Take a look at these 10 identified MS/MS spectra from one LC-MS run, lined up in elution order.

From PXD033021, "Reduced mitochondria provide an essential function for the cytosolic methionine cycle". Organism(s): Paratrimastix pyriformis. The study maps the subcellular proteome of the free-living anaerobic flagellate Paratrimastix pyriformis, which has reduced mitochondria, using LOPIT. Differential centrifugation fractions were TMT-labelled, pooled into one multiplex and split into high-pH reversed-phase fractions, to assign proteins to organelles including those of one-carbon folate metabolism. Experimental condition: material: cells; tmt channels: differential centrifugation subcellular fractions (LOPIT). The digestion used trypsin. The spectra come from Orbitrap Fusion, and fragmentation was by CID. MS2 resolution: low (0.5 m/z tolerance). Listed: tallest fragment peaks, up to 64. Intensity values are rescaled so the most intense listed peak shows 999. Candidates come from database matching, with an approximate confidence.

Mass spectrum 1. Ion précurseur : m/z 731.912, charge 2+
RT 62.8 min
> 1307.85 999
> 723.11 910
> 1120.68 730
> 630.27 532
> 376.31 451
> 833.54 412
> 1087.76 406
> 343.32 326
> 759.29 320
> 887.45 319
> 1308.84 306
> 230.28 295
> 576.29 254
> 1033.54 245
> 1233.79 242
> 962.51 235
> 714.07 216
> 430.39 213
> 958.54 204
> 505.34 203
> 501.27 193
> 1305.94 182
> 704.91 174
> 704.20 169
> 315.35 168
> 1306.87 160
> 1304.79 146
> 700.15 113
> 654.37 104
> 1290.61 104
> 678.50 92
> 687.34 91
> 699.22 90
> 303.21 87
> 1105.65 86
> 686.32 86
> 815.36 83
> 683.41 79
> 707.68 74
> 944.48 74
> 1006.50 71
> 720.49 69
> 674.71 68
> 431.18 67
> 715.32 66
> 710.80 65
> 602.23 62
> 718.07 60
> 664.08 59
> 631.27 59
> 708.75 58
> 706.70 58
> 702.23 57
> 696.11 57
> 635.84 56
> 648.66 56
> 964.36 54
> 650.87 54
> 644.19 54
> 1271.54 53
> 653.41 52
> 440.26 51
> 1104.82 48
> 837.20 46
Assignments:
315.35: a1
343.32: b1
376.31: y1
430.39: b2
501.27: b3
505.34: y2
576.29: y3
630.27: b4
631.27: b4 iso1
687.34: y4-NH3
704.20: y4
723.11: prec-H2O^2+
759.29: b5
833.54: y5
887.45: b6
944.48: y6-H2O
958.54: b7
962.51: y6
1033.54: y7
1087.76: b8
1120.68: y8
Proposed sequence: (tmt)-LSAEEQAEK(tmt) (prob. 0.99)
Precursor neutral mass: 1461.809 Da

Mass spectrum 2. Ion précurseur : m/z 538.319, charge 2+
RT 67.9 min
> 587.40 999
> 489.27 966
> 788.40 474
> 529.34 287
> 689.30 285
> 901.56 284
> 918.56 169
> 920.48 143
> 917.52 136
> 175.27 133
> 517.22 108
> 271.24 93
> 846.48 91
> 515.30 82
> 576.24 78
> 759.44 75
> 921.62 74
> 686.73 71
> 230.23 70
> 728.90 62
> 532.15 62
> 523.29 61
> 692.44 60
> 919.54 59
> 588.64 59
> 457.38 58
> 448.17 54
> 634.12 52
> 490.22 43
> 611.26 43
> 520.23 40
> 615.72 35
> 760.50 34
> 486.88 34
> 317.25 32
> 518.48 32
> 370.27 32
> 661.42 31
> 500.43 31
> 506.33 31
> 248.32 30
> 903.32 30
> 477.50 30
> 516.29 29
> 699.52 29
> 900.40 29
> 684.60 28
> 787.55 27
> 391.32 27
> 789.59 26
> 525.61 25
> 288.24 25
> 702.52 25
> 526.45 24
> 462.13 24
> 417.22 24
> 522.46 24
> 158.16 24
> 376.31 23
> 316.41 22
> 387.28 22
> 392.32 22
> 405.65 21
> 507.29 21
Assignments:
158.16: y1-NH3
175.27: y1
271.24: y2-NH3
288.24: y2
317.25: b1
370.27: y3-NH3
387.28: y3
489.27: b3
490.22: b3 iso1
500.43: y4
529.34: prec-H2O^2+
576.24: b4
587.40: y5
661.42: a5
689.30: b5
759.44: y7
788.40: b6
789.59: b6 iso1
901.56: b7
Proposed sequence: (tmt)-SGDSLVLR (prob. 0.99)
Precursor neutral mass: 1074.623 Da

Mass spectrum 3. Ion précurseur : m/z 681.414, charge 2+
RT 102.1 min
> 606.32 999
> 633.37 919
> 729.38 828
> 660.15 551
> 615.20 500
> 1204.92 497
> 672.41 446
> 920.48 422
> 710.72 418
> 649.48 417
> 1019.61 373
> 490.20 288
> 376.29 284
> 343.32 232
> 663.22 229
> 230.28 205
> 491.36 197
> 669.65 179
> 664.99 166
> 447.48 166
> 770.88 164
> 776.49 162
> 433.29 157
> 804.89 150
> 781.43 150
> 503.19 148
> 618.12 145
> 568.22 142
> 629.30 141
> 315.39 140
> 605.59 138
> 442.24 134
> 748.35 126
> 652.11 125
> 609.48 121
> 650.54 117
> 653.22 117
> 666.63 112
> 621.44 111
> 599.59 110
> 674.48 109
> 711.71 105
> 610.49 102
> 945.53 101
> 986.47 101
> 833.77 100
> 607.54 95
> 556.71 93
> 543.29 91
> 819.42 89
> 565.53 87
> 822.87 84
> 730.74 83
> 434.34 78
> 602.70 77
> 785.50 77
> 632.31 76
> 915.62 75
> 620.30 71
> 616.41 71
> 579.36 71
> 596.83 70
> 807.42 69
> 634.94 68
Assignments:
315.39: a1
343.32: b1
376.29: y1
442.24: b2
543.29: b3
633.37: y3
672.41: prec-H2O^2+
729.38: b5
748.35: y4
819.42: y5
915.62: b6
920.48: y6
986.47: b7
1019.61: y7
Proposed sequence: (tmt)-IVTADWAK(tmt) (prob. 0.99)
Precursor neutral mass: 1360.813 Da

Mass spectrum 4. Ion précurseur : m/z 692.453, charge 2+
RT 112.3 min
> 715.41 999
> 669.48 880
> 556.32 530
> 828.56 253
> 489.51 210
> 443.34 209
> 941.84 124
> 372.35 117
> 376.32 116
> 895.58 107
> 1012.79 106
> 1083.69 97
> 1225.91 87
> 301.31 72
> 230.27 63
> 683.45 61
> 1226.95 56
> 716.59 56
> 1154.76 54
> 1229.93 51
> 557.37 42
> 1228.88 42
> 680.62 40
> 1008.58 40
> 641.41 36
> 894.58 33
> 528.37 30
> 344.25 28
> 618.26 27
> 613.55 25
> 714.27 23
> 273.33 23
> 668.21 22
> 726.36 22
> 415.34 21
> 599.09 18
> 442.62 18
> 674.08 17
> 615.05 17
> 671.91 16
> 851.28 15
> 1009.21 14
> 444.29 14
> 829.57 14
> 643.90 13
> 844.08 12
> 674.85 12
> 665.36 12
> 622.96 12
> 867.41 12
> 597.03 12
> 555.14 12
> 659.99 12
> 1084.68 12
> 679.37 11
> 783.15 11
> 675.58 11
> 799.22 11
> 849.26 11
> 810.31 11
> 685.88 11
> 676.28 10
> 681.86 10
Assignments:
273.33: a1
301.31: b1
344.25: a2
372.35: b2
376.32: y1
415.34: a3
443.34: b3
444.29: b3 iso1
489.51: y2
528.37: a4
556.32: b4
557.37: b4 iso1
618.26: y3
641.41: a5
669.48: b5
683.45: prec-H2O^2+
715.41: y4
716.59: y4 iso1
828.56: y5
829.57: y5 iso1
895.58: b7
941.84: y6
1008.58: b8
1012.79: y7
1083.69: y8
1084.68: y8 iso1
Proposed sequence: (tmt)-AAALLPEIK(tmt) (prob. 0.99)
Precursor neutral mass: 1382.891 Da

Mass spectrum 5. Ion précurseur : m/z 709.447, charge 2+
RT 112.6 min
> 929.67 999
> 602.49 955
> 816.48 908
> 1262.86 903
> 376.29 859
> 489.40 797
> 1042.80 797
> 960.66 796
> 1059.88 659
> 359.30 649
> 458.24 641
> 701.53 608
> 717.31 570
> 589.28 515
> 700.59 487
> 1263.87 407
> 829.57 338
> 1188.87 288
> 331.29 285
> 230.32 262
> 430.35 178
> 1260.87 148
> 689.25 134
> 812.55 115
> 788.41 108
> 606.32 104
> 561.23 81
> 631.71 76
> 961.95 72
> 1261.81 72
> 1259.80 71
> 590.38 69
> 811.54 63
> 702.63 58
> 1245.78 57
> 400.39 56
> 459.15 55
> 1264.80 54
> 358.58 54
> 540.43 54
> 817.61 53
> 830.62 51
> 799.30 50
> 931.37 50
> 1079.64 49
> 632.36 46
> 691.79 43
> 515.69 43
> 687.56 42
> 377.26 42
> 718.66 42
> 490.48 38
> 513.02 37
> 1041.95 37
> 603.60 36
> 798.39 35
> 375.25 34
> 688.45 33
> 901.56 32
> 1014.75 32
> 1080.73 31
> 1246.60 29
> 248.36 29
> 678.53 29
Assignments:
331.29: a1
359.30: b1
376.29: y1
377.26: y1 iso1
430.35: a2
458.24: b2
459.15: b2 iso1
489.40: y2
490.48: y2 iso1
561.23: a3
589.28: b3
590.38: b3 iso1
602.49: y3
603.60: y3 iso1
700.59: prec-H2O^2+
701.53: y4
702.63: y4 iso1
717.31: b4
788.41: a5
798.39: b5-H2O
812.55: y5-NH3
816.48: b5
817.61: b5 iso1
829.57: y5
830.62: y5 iso1
901.56: a6
929.67: b6
960.66: y6
1014.75: a7
1042.80: b7
1059.88: y7
Proposed sequence: (tmt)-EVMQVLIK(tmt) (prob. 0.99)
Precursor neutral mass: 1416.879 Da

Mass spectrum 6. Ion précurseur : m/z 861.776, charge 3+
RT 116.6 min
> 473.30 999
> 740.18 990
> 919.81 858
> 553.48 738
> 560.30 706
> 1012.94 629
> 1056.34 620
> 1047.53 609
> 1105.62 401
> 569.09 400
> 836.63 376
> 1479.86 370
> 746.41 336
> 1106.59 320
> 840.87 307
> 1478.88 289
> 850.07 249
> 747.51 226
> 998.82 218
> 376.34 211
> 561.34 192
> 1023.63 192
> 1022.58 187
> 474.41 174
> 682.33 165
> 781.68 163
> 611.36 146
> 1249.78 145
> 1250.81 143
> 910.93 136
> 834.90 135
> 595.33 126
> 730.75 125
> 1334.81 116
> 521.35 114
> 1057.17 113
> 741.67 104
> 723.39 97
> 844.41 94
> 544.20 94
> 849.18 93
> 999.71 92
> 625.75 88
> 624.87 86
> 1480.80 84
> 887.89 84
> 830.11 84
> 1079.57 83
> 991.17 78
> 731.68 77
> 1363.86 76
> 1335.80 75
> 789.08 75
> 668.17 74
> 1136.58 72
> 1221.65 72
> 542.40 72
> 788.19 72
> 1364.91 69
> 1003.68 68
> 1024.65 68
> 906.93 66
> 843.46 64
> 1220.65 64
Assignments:
376.34: y1
473.30: y2
474.41: y2 iso1
542.40: y3-H2O
553.48: y7^2+
560.30: y3
561.34: y3 iso1
569.09: b8^2+
595.33: b3
625.75: b9^2+
668.17: y9^2+
682.33: b10^2+
723.39: b4
740.18: b11^2+
746.41: y4
781.68: y12^2+
836.63: b5
843.46: y5-H2O
844.41: y5-NH3
910.93: b14-NH3^2+ or b14-H2O^2+
919.81: b14^2+
1003.68: b15-H2O^2+
1012.94: b15^2+
1022.58: b6
1056.34: b16^2+
1079.57: b7
1105.62: y7
1106.59: y7 iso1
1136.58: b8
1220.65: y8
1249.78: b9
1250.81: b9 iso1
1334.81: y9
1335.80: y9 iso1
1363.86: b10
1364.91: b10 iso1
1478.88: b11
Proposed sequence: (tmt)-IHDQIWGGINDPM(ox)DWSPK(tmt) (prob. 0.99)
Precursor neutral mass: 2582.306 Da

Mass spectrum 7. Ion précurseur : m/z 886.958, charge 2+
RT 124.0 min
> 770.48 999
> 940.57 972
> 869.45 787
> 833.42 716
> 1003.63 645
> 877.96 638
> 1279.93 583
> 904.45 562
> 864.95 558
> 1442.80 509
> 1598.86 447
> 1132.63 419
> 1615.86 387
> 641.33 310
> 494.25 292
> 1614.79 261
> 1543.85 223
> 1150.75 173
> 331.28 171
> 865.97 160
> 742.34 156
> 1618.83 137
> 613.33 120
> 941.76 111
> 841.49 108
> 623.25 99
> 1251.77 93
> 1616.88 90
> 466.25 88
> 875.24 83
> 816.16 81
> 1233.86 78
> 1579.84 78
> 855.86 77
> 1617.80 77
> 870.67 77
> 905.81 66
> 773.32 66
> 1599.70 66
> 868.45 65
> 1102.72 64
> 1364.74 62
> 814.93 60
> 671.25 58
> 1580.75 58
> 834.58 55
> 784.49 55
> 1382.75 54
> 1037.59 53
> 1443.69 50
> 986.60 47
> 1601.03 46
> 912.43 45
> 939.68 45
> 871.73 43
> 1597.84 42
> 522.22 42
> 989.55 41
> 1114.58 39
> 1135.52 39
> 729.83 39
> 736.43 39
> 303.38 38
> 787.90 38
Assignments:
303.38: a1
331.28: b1
466.25: a2
494.25: b2
522.22: y4
613.33: a3
623.25: y5
641.33: b3
736.43: y6
742.34: a4
770.48: b4
833.42: y7
834.58: y7 iso1
841.49: a5
869.45: b5
877.96: prec-H2O^2+
904.45: y8
940.57: b6
941.76: b6 iso1
986.60: y9-NH3
1003.63: y9
1037.59: b7
1114.58: y10-H2O
1132.63: y10
1150.75: b8
1233.86: b9-H2O
1251.77: b9
1279.93: y11
1364.74: b10-H2O
1382.75: b10
1442.80: y12
1443.69: y12 iso1
1598.86: b12
1599.70: b12 iso1
Proposed sequence: (tmt)-TYFEVAPLTMTDR (prob. 0.99)
Precursor neutral mass: 1771.901 Da

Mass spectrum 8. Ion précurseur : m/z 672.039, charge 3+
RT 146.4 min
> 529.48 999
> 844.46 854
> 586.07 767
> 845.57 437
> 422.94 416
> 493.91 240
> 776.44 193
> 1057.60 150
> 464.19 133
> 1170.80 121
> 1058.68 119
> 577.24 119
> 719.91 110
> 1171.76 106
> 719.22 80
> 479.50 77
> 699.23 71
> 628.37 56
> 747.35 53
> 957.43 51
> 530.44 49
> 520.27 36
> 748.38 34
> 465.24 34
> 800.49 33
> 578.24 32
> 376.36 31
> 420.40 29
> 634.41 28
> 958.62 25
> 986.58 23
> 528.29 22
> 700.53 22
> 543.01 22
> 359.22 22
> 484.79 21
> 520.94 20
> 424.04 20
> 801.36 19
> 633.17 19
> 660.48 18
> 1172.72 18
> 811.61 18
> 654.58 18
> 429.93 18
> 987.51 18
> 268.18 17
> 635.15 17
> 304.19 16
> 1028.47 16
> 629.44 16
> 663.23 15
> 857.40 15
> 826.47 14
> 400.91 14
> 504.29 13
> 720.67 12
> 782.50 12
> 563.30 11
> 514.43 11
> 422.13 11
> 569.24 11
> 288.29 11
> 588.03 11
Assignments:
422.94: y7^2+
464.19: y3
465.24: y3 iso1
479.50: y8^2+
493.91: b7^2+
520.27: b8-H2O^2+
529.48: b8^2+
577.24: y4
578.24: y4 iso1
586.07: b9^2+
628.37: b3
629.44: b3 iso1
634.41: b10^2+
719.91: b12^2+
747.35: y6
776.44: b13^2+
800.49: b5
801.36: b5 iso1
844.46: y7
845.57: y7 iso1
957.43: y8
958.62: y8 iso1
986.58: b7
987.51: b7 iso1
1057.60: b8
1058.68: b8 iso1
1170.80: b9
1171.76: b9 iso1
Proposed sequence: (tmt)-WLVATGEALPAVLC(cam)ER (prob. 0.99)
Precursor neutral mass: 2013.095 Da

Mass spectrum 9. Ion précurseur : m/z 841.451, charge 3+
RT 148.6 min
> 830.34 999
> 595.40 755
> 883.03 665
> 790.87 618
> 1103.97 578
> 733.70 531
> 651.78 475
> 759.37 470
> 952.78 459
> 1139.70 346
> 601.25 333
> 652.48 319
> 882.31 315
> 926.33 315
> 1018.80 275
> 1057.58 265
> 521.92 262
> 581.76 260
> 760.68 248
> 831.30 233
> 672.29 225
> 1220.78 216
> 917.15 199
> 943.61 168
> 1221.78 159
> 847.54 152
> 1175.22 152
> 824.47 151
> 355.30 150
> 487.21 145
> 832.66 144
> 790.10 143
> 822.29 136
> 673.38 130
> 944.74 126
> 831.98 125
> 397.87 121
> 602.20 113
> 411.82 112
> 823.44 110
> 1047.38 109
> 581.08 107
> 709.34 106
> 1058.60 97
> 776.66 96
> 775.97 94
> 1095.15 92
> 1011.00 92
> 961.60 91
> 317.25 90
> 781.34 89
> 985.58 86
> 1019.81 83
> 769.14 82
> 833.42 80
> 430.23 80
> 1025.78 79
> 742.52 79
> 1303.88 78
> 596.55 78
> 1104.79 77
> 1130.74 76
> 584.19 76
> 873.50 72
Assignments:
317.25: y3
355.30: b4^2+
411.82: b5^2+
487.21: y5
521.92: b7^2+
584.19: y6-NH3
595.40: b3 or b8^2+
601.25: y6
602.20: y6 iso1
651.78: b9^2+
672.29: y7
673.38: y7 iso1
709.34: b4
733.70: b10^2+
742.52: y8-NH3
759.37: y8
781.34: b11-H2O^2+
790.87: b11^2+
822.29: b5
830.34: y9
831.30: y9 iso1
873.50: b13-H2O^2+
882.31: b13^2+
917.15: b14-H2O^2+
926.33: b14^2+
943.61: y10
944.74: y10 iso1
961.60: b15^2+
985.58: b6
1018.80: b16^2+
1047.38: b17^2+
1057.58: y11
1058.60: y11 iso1
1103.97: b18^2+
1220.78: y12
1221.78: y12 iso1
Proposed sequence: (tmt)-EVHNIYGFLYNLASANGLAAR (prob. 0.99)
Precursor neutral mass: 2521.331 Da

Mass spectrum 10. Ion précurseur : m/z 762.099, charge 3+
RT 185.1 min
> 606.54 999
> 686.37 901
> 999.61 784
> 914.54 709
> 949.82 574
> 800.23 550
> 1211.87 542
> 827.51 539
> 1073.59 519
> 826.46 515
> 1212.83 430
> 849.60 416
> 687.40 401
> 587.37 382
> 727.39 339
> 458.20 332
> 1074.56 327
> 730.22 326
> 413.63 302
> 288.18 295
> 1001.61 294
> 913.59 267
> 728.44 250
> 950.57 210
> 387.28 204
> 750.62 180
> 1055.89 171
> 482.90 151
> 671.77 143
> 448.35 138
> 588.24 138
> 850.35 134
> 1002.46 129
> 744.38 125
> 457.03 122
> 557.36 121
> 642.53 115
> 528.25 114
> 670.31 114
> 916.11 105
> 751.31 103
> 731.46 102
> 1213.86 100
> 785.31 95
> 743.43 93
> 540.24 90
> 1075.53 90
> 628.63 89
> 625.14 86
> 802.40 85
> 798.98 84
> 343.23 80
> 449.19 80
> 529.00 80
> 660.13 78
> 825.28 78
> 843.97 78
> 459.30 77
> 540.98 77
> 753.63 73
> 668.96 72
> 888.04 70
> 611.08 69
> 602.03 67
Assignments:
288.18: y2
343.23: b1
387.28: y3
458.20: y4
459.30: y4 iso1
557.36: b3
587.37: y5
588.24: y5 iso1
606.54: y11^2+
642.53: b10^2+
670.31: b4
686.37: y6
687.40: y6 iso1
727.39: b5
730.22: y13^2+
743.43: b12^2+
798.98: y15-H2O^2+
800.23: b13^2+
826.46: b6
849.60: b14^2+
913.59: b7
914.54: y8
949.82: b16^2+
1001.61: y9
1002.46: y9 iso1
1055.89: b18^2+
1073.59: b8
1074.56: b8 iso1
Proposed sequence: (tmt)-IVDLGVSC(cam)PLSDIVEAVIR (prob. 0.99)
Precursor neutral mass: 2283.275 Da